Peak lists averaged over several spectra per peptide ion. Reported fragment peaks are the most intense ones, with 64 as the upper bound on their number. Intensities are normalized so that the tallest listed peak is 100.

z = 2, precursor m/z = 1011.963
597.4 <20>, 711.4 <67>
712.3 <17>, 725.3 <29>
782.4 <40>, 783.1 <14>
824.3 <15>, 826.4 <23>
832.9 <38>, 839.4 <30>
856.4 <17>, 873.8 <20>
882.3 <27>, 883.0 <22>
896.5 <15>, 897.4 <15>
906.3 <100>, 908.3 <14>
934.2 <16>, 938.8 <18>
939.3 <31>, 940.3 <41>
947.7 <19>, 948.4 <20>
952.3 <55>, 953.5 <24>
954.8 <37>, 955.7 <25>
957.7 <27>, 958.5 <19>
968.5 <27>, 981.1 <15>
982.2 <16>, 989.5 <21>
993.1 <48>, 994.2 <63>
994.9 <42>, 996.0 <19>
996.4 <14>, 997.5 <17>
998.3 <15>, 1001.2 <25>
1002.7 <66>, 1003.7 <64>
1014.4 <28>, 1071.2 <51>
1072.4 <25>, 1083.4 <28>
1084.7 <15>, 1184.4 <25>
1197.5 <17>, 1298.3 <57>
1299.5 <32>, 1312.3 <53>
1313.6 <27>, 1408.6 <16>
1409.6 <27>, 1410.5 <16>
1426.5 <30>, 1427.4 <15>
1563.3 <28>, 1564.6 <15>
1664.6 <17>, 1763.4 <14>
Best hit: GAMVTHQNIMNDC(+57.02)SGFIK
Estimated confidence: firm
Modified residues: carbamidomethylation on C13 | Molecular formula: C84H135N25O27S3 | Calculated monoisotopic mass: 2021.9121 Da | Share of listed intensity explained: 45% | Cleavages seen: 9 of 17 | Taxon: Rattus norvegicus
Labelled peaks:
597.4 <20> <?>, 711.4 <67> <y6>
712.3 <17> <y6 M+1>, 725.3 <29> <b7>
782.4 <40> <y13++>, 783.1 <14> <?>
824.3 <15> <?>, 826.4 <23> <y7>
832.9 <38> <y14++>, 839.4 <30> <b8>
856.4 <17> <?>, 873.8 <20> <?>
882.3 <27> <y15++ or b16++>, 883.0 <22> <?>
896.5 <15> <?>, 897.4 <15> <?>
906.3 <100> <?>, 908.3 <14> <?>
934.2 <16> <b9-H2O>, 938.8 <18> <b17++ or y16-H2O++>
939.3 <31> <?>, 940.3 <41> <y8>
947.7 <19> <?>, 948.4 <20> <?>
952.3 <55> <b9>, 953.5 <24> <?>
954.8 <37> <?>, 955.7 <25> <?>
957.7 <27> <?>, 958.5 <19> <?>
968.5 <27> <?>, 981.1 <15> <?>
982.2 <16> <?>, 989.5 <21> <?>
993.1 <48> <?>, 994.2 <63> <?>
994.9 <42> <?>, 996.0 <19> <?>
996.4 <14> <?>, 997.5 <17> <?>
998.3 <15> <?>, 1001.2 <25> <?>
1002.7 <66> <prec-H2O++>, 1003.7 <64> <?>
1014.4 <28> <?>, 1071.2 <51> <y9>
1072.4 <25> <?>, 1083.4 <28> <b10>
1084.7 <15> <?>, 1184.4 <25> <y10>
1197.5 <17> <b11>, 1298.3 <57> <y11>
1299.5 <32> <y11 M+1>, 1312.3 <53> <b12>
1313.6 <27> <?>, 1408.6 <16> <y12-H2O>
1409.6 <27> <?>, 1410.5 <16> <?>
1426.5 <30> <y12>, 1427.4 <15> <y12 M+1>
1563.3 <28> <?>, 1564.6 <15> <?>
1664.6 <17> <y14>, 1763.4 <14> <b16 or y15>

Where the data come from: The material is from Rattus norvegicus. The data were collected using CID fragmentation. Fragment tolerance: 0.5 m/z.